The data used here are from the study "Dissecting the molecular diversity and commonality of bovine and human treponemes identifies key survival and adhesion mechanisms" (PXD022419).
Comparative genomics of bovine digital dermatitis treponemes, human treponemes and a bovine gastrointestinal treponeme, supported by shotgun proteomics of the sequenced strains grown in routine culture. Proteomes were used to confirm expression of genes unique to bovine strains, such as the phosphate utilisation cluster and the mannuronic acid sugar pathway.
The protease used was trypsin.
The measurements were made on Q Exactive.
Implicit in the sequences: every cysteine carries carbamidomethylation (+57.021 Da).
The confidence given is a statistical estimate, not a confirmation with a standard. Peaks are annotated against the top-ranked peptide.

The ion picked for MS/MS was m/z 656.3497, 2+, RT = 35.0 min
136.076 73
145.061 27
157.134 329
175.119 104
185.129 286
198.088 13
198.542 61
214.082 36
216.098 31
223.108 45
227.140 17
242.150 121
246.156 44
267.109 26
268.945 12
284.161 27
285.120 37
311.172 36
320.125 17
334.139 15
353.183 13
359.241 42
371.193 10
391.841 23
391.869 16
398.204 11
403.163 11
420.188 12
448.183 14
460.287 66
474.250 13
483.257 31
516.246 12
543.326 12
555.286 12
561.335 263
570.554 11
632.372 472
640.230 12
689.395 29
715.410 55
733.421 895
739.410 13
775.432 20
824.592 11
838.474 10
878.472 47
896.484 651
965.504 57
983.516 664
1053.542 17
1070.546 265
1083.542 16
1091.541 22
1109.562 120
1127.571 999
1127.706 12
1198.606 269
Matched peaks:
175.119 → y1
246.156 → y2
359.241 → y3
460.287 → y4
561.335 → y5
632.372 → y6
733.421 → y7
896.484 → y8
983.516 → y9
1070.546 → y10
1127.571 → y11
1198.606 → y12
185.129 → b2
242.150 → b3
543.326 → y5-18
715.410 → y7-18
878.472 → y8-18
965.504 → y9-18
483.257 → y9-18^2
1109.562 → y11-18
555.286 → y11-18^2
311.172 → b4-18
398.204 → b5-18
157.134 → a2
145.061 → internal-GS
198.088 → internal-AGS-18
216.098 → internal-AGS
136.076 → immonium Y
Proposed sequence: LAGSSYTATTIAR
P(correct): 0.99
Competing matches: -
Mods: none
Chemical formula: C56H94N16O20
Calculated mass: 1310.6830 Da
Mass error: +1.4 ppm
Explained intensity: 91%
Backbone bonds with an ion: 12 of 12
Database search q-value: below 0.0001